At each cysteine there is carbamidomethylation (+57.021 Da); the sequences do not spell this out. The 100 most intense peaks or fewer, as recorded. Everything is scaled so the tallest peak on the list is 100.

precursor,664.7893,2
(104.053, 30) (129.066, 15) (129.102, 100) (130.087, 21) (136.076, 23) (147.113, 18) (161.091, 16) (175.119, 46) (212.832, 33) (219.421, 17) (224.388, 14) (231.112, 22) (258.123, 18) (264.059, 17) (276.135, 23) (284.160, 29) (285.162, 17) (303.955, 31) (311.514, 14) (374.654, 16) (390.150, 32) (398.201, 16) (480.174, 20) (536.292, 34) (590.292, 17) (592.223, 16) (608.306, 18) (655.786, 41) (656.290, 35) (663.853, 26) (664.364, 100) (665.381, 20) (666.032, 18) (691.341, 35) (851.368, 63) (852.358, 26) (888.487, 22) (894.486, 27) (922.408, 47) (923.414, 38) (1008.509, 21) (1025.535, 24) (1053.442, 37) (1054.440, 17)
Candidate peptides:
* QFMACTQASER - 99%
Molecular formula: C53H85N17O19S2
Theoretical neutral mass: 1327.5649 Da
Intensity explained: 38%
Protein: DCN1-like protein 2 (Dcun1d2, Q8BZJ7)
Organism: Mus musculus
Interpreted peaks: imm. M = 104.053, y1 = 175.119, b2-H2O = 258.123, b2 = 276.135, b3-NH3 = 390.150, y5 = 590.292, precursor-H2O++ = 655.786, precursor-H2O++ isotope = 656.290, y6 = 691.341, y7 = 851.368, y8 = 922.408, y8 isotope = 923.414, y9 = 1053.442, y9 isotope = 1054.440

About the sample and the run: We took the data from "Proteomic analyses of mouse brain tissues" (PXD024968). Sample organism: Mus musculus. Tissue proteins run briefly into an SDS-PAGE gel, single band excised, trypsin digested; label-free shotgun LC-MS/MS on a Q Exactive HF; Mascot search against mouse SwissProt. Enzymatic digestion was performed using trypsin. Fragmentation by HCD; spectra measured on Q Exactive HF.